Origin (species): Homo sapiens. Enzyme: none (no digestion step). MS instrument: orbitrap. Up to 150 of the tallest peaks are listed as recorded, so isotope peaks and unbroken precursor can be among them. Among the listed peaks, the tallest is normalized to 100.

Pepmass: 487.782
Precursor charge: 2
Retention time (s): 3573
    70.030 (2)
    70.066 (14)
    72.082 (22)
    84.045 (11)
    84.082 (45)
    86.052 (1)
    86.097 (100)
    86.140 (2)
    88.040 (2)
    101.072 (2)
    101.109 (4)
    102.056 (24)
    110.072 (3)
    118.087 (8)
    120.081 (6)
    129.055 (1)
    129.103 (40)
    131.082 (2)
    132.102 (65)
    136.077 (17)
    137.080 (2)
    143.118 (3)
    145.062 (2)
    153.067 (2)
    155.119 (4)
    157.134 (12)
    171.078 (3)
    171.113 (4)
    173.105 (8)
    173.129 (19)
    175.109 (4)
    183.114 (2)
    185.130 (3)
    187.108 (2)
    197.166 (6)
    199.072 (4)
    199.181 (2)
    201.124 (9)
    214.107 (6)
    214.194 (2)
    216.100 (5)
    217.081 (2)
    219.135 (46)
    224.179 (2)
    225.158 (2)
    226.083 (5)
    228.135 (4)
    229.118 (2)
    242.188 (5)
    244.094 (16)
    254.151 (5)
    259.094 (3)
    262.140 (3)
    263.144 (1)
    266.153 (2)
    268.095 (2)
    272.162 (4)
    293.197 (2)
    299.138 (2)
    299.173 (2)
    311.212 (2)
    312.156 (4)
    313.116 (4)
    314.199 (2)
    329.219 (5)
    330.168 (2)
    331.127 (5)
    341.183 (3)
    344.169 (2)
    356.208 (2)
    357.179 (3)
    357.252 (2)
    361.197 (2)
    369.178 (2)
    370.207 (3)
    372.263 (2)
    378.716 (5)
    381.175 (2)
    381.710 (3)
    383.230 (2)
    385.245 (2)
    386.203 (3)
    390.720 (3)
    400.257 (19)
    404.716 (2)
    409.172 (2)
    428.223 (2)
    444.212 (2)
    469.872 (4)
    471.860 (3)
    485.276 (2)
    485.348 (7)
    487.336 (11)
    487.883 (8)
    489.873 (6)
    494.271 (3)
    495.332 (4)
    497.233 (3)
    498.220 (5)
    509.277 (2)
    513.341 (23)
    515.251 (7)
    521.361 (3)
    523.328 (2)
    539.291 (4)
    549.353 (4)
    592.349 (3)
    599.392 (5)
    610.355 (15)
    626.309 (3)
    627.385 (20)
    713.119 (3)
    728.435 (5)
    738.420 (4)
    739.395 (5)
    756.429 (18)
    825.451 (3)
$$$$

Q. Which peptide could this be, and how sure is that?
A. KLSALNESL
Certainty: very high, 99%
Alternative assignments: n/a

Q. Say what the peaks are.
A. 84.05 is imm(E-H2O) | 84.08 is imm(K-NH3) | 86.10 is imm(L/I) | 101.11 is a1 | 102.06 is imm(E) | 132.10 is y1 | 157.13 is int AL-CO | 185.13 is int AL | 199.07 is int ES-H2O | 201.12 is y2-H2O | 214.19 is a2 | 216.10 is int NE-CO | 217.08 is int ES | 219.14 is y2 | 224.18 is b2-H2O | 225.16 is b2-NH3 | 226.08 is int NE-H2O | 228.14 is int LN | 242.19 is b2 | 244.09 is int NE | 254.15 is int LSA-H2O | 272.16 is int LSA | 299.17 is int ALN | 311.21 is b3-H2O | 313.12 is int NES-H2O | 314.20 is b6^2 | 329.22 is b3 | 330.17 is y3-H2O | 331.13 is int NES | 357.18 is int LNE | 370.21 is b7-NH3^2 | 372.26 is a4 | 378.72 is b7^2 | 383.23 is b4-NH3 | 385.25 is int LSAL | 386.20 is int SALN | 400.26 is b4 | 444.21 is y4-H2O | 485.35 is a5 | 495.33 is b5-H2O | 513.34 is b5 | 599.39 is a6 | 610.36 is b6-NH3 | 627.39 is b6 | 728.44 is a7 | 738.42 is b7-H2O | 739.40 is b7-NH3 | 756.43 is b7 | 825.45 is b8-H2O